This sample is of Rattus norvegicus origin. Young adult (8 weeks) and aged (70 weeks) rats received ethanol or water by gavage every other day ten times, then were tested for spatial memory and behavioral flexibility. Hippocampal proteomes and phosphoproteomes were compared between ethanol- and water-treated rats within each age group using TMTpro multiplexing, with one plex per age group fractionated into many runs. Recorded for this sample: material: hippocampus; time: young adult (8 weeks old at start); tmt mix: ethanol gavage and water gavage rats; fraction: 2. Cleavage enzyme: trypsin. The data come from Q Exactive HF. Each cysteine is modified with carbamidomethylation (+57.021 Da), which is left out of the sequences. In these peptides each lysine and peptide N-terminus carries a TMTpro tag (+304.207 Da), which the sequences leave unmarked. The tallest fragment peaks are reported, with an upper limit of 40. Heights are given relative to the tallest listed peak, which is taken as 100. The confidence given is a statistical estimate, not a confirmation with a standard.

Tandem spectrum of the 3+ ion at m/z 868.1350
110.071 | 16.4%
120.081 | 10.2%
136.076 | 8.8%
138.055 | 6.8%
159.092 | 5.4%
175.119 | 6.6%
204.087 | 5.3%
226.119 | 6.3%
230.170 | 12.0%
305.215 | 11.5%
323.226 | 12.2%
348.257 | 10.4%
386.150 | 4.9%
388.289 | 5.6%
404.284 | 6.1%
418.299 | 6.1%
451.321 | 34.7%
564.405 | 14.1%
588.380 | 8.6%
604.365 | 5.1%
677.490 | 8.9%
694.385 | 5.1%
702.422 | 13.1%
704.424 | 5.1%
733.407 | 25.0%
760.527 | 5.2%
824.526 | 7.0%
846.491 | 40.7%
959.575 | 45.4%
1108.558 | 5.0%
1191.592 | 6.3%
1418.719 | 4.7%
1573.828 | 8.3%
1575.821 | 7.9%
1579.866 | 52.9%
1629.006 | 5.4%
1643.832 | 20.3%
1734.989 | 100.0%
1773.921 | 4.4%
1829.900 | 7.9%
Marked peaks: y(1) at 451.32; y(2) at 588.38; y(3) at 702.42; y(8) at 1418.72; y(10) at 1643.83; b(1) at 404.28; b(3) at 604.37; b(4) at 733.41; b(5) at 846.49; b(6) at 959.58; internal-PQC at 386.15; Imm-H at 110.07; Imm-W at 159.09; tag ion at 305.22
Possible identities:
1) VEAELLPQCWEQINHK: firm, 99%
Calculated monoisotopic mass: 2601.3870 Da
Mass error: -1.5 ppm
Share of listed intensity explained: 42%
Bonds covered: 9 of 15
Neutral mass: 2601.383 Da
Residues the ladder does not order: E2-A3, P7-Q8, C9-I13